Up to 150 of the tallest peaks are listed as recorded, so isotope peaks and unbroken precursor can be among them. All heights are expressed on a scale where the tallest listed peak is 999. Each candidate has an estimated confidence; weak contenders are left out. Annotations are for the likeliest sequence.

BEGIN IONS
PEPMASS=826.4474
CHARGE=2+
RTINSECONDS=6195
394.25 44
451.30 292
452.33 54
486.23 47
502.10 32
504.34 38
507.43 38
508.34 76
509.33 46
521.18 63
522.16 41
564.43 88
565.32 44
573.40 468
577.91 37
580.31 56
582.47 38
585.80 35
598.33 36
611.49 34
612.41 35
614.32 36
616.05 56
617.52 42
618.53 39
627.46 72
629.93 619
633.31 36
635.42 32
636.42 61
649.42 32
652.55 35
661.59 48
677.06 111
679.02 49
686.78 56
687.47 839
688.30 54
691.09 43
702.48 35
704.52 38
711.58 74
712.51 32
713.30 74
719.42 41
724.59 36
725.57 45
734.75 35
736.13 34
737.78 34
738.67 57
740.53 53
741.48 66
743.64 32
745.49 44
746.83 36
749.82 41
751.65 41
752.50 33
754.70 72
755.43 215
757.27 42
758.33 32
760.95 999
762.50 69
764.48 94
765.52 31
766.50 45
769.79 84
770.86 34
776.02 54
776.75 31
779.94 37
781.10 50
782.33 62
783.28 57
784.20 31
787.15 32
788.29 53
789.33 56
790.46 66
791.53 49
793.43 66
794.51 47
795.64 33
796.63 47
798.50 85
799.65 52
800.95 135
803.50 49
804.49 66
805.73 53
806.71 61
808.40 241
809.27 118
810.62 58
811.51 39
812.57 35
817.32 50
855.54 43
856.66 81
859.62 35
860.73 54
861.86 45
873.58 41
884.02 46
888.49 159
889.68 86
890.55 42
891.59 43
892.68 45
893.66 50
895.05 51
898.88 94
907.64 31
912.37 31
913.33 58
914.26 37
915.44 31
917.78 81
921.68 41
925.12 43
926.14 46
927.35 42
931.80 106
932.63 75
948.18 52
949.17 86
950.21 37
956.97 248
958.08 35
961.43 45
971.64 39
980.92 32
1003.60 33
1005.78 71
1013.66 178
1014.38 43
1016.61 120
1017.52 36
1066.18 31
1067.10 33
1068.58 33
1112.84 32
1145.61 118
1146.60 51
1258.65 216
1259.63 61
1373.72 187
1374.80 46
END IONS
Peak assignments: 1258.65 = b8, 1373.72 = b9, 888.49 = b5, 1016.61 = b6, 1145.61 = b7, 764.48 = y6, 889.68 = b5 isotope, 1259.63 = b8 isotope, 636.42 = y5, 1146.60 = b7 isotope, 1374.80 = b9 isotope, 394.25 = y3, 1017.52 = b6 isotope, 765.52 = y6 isotope
Proposed peptide: (tmtpro)-LDNLQQEIDFL
Confidence in the match: high, 99%
Modifications: a TMTpro tag on the N-terminus
Calculated mass: 1650.8789 Da
Matched intensity: 11%
Cleavages seen: 5 of 10
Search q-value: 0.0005
Taxon: Homo sapiens
Precursor neutral mass: 1650.880 Da
Order not shown by the fragments: L1-Q5, F10-L11

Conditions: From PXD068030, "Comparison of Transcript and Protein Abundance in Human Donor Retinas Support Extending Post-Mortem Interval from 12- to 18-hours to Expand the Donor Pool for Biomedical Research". Biological source: Homo sapiens. Enzyme used for proteolysis: trypsin. Acquisition: CID on Orbitrap Eclipse. Fragment masses are of low resolution, good to about 0.5 m/z.